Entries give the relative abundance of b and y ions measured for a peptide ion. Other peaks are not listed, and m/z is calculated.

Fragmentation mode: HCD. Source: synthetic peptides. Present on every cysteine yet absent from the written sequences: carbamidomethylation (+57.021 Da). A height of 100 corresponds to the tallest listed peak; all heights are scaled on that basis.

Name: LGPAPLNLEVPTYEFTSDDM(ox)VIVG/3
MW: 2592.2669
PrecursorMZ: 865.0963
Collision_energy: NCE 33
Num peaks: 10
171.113 16 b(2)
175.108 53 y(2)
268.166 9 b(3)
339.203 17 b(4)
436.255 13 b(5)
663.382 13 b(7)
905.509 18 b(9)
1004.578 100 b(10)
1202.678 20 b(12)
1494.784 13 b(14)

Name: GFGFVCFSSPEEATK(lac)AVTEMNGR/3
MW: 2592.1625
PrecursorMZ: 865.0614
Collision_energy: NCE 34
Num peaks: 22
175.119 16 y(1)
205.097 9 b(2)
232.140 9 y(2)
262.119 14 b(3)
346.183 11 y(3)
409.187 10 b(4)
477.224 34 y(4)
508.255 7 b(5)
539.271 2 y(9)++
589.795 1 y(10)++
606.266 33 y(5)
707.314 100 y(6)
802.883 2 y(14)++
806.383 76 y(7)
877.420 95 y(8)
894.401 14 b(16)++
1077.536 27 y(9)
1178.583 21 y(10)
1249.620 10 y(11)
1378.663 2 y(12)
1507.706 2 y(13)
1604.758 2 y(14)

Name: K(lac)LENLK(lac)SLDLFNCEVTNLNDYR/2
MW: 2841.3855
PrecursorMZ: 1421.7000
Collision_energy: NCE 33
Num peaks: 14
175.119 39 y(1)
314.207 38 b(2)
338.182 100 y(2)
443.250 23 b(3)
557.293 33 b(4)
567.252 17 y(4)
670.377 46 b(5)
794.379 28 y(6)
870.493 14 b(6)
895.427 35 y(7)
924.956 13 b(14)++
994.495 20 y(8)
1123.538 10 y(9)
1185.636 14 b(9)

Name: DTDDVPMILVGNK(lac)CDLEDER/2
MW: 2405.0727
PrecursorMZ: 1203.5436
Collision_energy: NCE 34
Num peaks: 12
175.119 59 y(1)
217.082 35 b(2)
304.162 100 y(2)
332.109 25 b(3)
419.188 23 y(3)
447.136 87 b(4)
546.204 24 b(5)
548.231 17 y(4)
643.257 9 b(6)
661.315 39 y(5)
776.342 9 y(6)
1307.553 29 y(10)

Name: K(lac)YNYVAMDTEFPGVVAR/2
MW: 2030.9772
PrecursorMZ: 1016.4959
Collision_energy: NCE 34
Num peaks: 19
175.119 29 y(1)
246.156 7 y(2)
345.224 12 y(3)
364.187 45 b(2)
478.230 65 b(3)
501.314 2 y(5)
598.367 52 y(6)
641.293 29 b(4)
696.353 4 y(13)++
745.436 34 y(7)
811.398 2 b(6)
874.478 15 y(8)
975.526 60 y(9)
1090.553 34 y(10)
1221.593 45 y(11)
1292.630 100 y(12)
1391.699 41 y(13)
1554.762 15 y(14)
1668.805 17 y(15)

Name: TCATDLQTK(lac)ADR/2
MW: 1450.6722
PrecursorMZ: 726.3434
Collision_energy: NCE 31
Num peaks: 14
175.119 100 y(1)
262.086 1 b(2)
290.146 5 y(2)
361.183 9 y(3)
452.248 24 y(7)++
560.286 2 y(9)++
662.347 22 y(5)
790.405 17 y(6)
903.489 23 y(7)
1018.516 10 y(8)
1091.504 2 b(9)
1119.564 22 y(9)
1162.541 1 b(10)
1190.601 20 y(10)

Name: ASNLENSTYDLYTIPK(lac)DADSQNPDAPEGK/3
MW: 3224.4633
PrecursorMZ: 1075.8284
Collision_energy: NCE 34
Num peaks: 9
147.113 45 y(1)
204.134 33 y(2)
414.198 21 y(8)++
430.230 100 y(4)
501.267 25 y(5)
713.346 67 y(7)
980.432 22 b(9)
1095.459 18 b(10)
1640.740 50 y(15)

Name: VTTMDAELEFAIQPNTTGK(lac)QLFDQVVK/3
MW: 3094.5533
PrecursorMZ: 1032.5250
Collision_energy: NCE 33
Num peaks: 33
147.113 35 y(1)
173.128 20 y(3)++
201.123 14 b(2)
246.181 36 y(2)
302.171 8 b(3)
345.250 18 y(3)
433.212 3 b(4)
473.308 35 y(4)
548.238 8 b(5)
588.335 42 y(5)
588.835 1 y(9)++
619.276 9 b(6)
718.393 3 y(12)++
735.404 59 y(6)
748.318 22 b(7)
775.415 2 y(13)++
823.941 60 y(14)++
848.488 52 y(7)
861.402 19 b(8)
887.970 3 y(15)++
976.546 42 y(8)
990.445 43 b(9)
1137.513 16 b(10)
1176.662 16 y(9)
1208.550 16 b(11)
1233.684 68 y(10)
1274.668 2 y(22)++
1321.634 3 b(12)
1334.731 42 y(11)
1435.779 22 y(12)
1549.822 14 y(13)
1646.875 100 y(14)
1774.933 4 y(15)

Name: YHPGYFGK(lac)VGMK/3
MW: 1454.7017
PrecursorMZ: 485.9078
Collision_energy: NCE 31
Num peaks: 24
147.113 55 y(1)
217.625 3 y(4)++
278.153 15 y(2)
301.130 100 b(2)
317.683 4 y(5)++
335.175 83 y(3)
346.194 8 y(6)++
383.171 5 b(6)++
419.728 5 y(7)++
434.243 71 y(4)
455.204 15 b(4)
511.740 2 b(8)++
578.297 1 y(10)++
618.267 61 b(5)
634.359 15 y(5)
655.305 3 b(11)++
691.381 94 y(6)
765.336 6 b(6)
822.357 6 b(7)
838.449 10 y(7)
1001.512 1 y(8)
1022.473 5 b(8)
1058.534 2 y(9)
1178.563 1 b(10)

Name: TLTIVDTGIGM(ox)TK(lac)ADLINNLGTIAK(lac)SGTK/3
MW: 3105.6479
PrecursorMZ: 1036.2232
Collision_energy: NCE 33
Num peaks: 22
147.113 17 y(1)
215.139 37 b(2)
305.182 17 y(3)
316.187 25 b(3)
392.214 48 y(4)
429.271 10 b(4)
528.339 13 b(5)
592.330 27 y(5)
663.367 53 y(6)
776.451 21 y(7)
801.435 12 b(8)
877.499 17 y(8)
914.519 7 b(9)
916.490 12 b(17)++
934.520 100 y(9)
1047.604 29 y(10)
1161.647 19 y(11)
1219.624 11 b(12)
1275.690 51 y(12)
1388.774 22 y(13)
1501.858 9 y(14)
1616.885 9 y(15)

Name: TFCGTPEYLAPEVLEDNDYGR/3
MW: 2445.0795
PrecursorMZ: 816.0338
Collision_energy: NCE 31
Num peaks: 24
175.119 96 y(1)
232.140 26 y(2)
249.123 24 b(2)
395.204 39 y(3)
409.154 3 b(3)
466.175 16 b(4)
491.217 2 y(8)++
510.231 2 y(4)
540.751 9 y(9)++
567.223 21 b(5)
624.274 60 y(5)
653.799 29 y(11)++
739.301 46 y(6)
793.319 33 b(7)
827.391 4 y(14)++
868.343 85 y(7)
956.382 41 b(8)
981.427 100 y(8)
1019.474 37 y(18)++
1069.466 11 b(9)
1080.496 37 y(9)
1140.503 2 b(10)
1209.538 6 y(10)
1306.591 99 y(11)

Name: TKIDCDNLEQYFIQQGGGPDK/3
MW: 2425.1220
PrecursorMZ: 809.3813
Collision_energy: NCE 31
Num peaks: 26
147.113 46 y(1)
230.150 14 b(2)
237.121 25 y(5)++
343.234 6 b(3)
359.193 40 y(3)
393.691 4 y(8)++
424.184 1 b(7)++
450.233 11 y(9)++
473.235 24 y(5)
530.257 83 y(6)
658.315 22 y(7)
669.328 6 y(12)++
690.809 6 b(11)++
764.343 2 b(12)++
786.374 53 y(8)
847.361 5 b(7)
847.413 4 y(15)++
899.458 100 y(9)
948.943 6 b(15)++
960.445 29 b(8)
1042.455 5 y(18)++
1046.526 44 y(10)
1089.488 17 b(9)
1209.590 30 y(11)
1217.547 27 b(10)
1337.648 19 y(12)

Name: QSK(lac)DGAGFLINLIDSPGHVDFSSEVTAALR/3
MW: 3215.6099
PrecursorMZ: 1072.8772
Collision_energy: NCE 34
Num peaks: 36
175.119 37 y(1)
216.098 9 b(2)
288.203 9 y(2)
359.240 15 y(3)
416.214 15 b(3)
430.277 6 y(4)
531.241 8 b(4)
531.325 16 y(5)
630.393 21 y(6)
716.365 22 y(13)++
759.436 8 y(7)
793.402 47 y(15)++
836.918 49 y(16)++
846.468 20 y(8)
863.389 6 b(8)
894.432 19 y(17)++
933.500 41 y(9)
950.974 19 y(18)++
1007.516 18 y(19)++
1064.537 62 y(20)++
1080.568 60 y(10)
1121.079 31 y(21)++
1177.621 21 y(22)++
1195.595 100 y(11)
1251.155 5 y(23)++
1279.666 12 y(24)++
1294.664 68 y(12)
1316.684 6 b(12)
1343.695 18 y(26)++
1401.209 8 y(27)++
1431.723 15 y(13)
1488.744 23 y(14)
1585.797 67 y(15)
1672.829 38 y(16)
1787.856 38 y(17)
1900.940 15 y(18)